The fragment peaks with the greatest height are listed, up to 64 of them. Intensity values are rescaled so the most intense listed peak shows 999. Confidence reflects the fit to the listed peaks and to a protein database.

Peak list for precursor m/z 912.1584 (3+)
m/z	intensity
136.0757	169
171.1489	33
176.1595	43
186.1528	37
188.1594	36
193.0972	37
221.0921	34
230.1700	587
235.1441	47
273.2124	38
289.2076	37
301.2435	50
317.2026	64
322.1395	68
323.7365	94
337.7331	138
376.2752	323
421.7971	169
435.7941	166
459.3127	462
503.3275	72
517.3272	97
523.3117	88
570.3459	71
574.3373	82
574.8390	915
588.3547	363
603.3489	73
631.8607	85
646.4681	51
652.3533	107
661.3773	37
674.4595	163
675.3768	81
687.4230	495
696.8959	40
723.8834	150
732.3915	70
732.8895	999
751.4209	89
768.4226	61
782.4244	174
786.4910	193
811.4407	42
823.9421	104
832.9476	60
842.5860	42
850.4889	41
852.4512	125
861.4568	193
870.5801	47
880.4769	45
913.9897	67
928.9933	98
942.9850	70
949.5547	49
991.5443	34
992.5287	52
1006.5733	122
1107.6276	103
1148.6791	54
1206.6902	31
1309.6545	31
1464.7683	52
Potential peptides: {"[TMT6plex]-SK[TMT6plex]PVYDGGSDVTGYVVEM[Oxidation]K[TMT6plex]": "99%"}
Modified residues: a TMT 6/10/11-plex tag on the N-terminus, a TMT 6/10/11-plex tag on K2, oxidation on M18 and a TMT 6/10/11-plex tag on K19 | Formula: C113[13C]12H199N24[15N]3O38S | Precursor error: +1.1 ppm | Intensity explained: 85% | Bonds covered: 17 of 18 | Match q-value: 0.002 | Protein: Titin (Ttn, A2ASS6) | Residues: 28977-28995 | Taxon: Mus musculus
Ion assignments: 136.08 (imm(Y)); 193.10 (int. GY-CO); 221.09 (int. GY); 230.17 (whole tag); 289.21 (a1); 317.20 (b1); 322.14 (int. TGY); 337.73 (b2^2+); 376.28 (y1); 435.79 (b4^2+); 459.31 (y2-CH4SO); 517.33 (b5^2+); 523.31 (y2); 574.84 (b6^2+); 588.35 (y3-CH4SO); 603.35 (b7^2+); 631.86 (b8^2+); 646.47 (a2); 652.35 (y3); 674.46 (b2); 675.38 (b9^2+); 687.42 (y4-CH4SO); 723.88 (b10-H2O^2+); 732.89 (b10^2+); 751.42 (y4); 782.42 (b11^2+); 786.49 (y5-CH4SO); 823.94 (b12-H2O^2+); 832.95 (b12^2+); 842.59 (a4); 850.49 (y5); 852.45 (b13-H2O^2+); 861.46 (b13^2+); 870.58 (b4); 942.99 (b14^2+); 949.55 (y6-CH4SO); 992.53 (b15^2+); 1006.57 (y7-CH4SO); 1107.63 (y8-CH4SO); 1148.68 (b6); 1206.69 (y9-CH4SO); 1464.77 (b10)

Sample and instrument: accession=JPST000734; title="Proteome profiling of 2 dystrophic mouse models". Species sampled: Mus musculus. Experimental condition: strain: C57BL/6 background; material: tibialis anterior muscle; health: mixed: healthy and Duchenne muscular dystrophy models; multiplexed genotypes: wild type, mdx, mdx52 (3 mice each); fraction: IEF fraction 51. The protease here was trypsin. The peptide ions were fragmented by HCD; the mass spectrometer was Q Exactive.